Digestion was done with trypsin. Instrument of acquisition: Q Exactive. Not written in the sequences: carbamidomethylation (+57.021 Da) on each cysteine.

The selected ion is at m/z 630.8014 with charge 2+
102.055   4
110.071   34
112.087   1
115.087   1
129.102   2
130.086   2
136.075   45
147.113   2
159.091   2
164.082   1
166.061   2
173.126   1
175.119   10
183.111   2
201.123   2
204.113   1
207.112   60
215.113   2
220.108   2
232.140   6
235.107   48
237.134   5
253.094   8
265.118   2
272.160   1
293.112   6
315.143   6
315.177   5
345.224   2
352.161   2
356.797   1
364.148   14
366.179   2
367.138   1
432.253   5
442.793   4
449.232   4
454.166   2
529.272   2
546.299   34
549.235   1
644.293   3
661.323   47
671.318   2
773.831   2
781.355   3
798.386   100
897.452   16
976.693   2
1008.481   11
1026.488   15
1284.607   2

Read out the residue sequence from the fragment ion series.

Taking the precursor at m/z 630.8014 with its charge of 2+, we get a neutral mass of 1259.588 Da.

Starting from water plus a proton (19.018), the y series reads from the C-terminus:
y1 175.119: +156.101 = R
y2 232.140: +57.021 = G
y3 345.224: +113.084 = L/I
y4 432.253: +87.029 = S
y5 546.299: +114.046 = N
y6 661.323: +115.024 = D
y7 798.386: +137.063 = H
y8 897.452: +99.066 = V
y9 1026.488: +129.036 = E
Taking the last y ion from MH+ leaves 234.11 = perhaps A + Y, or F + S, or H + P (order unknown)

From a start of one proton (1.007), the b ions read from the N-terminal end:
b2 235.107: +234.100 = perhaps A + Y, or F + S, or H + P (order unknown)
b3 364.148: +129.041 = E

Combined: <234.100>EVHDNSLGR. These steps give only the mass of each gap. I and L are not distinguished.

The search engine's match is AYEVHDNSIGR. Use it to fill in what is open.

The gap of 234.100 is AY, calculated 234.100.
Calculated mass 1259.589 Da; observed 1259.588 Da.

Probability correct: 0.99
Labelled peaks:
* 102.055 = Imm-E
* 110.071 = Imm-H
* 112.087 = Imm-R-17
* 136.075 = Imm-Y
* 175.119 = y1
* 183.111 = internal SI-18
* 201.123 = internal SI
* 207.112 = a2
* 215.113 = y2-17
* 232.140 = y2
* 235.107 = b2
* 237.134 = internal VH
* 253.094 = internal HD
* 265.118 = internal YE-28
* 293.112 = internal YE
* 345.224 = y3
* 352.161 = internal VHD
* 364.148 = b3
* 366.179 = internal EVH
* 367.138 = internal HDN
* 432.253 = y4
* 449.232 = y8^2+
* 454.166 = internal HDNS
* 529.272 = y5-17
* 546.299 = y5
* 644.293 = y6-17
* 661.323 = y6
* 781.355 = y7-17
* 798.386 = y7
* 897.452 = y8
* 1008.481 = y9-18
* 1026.488 = y9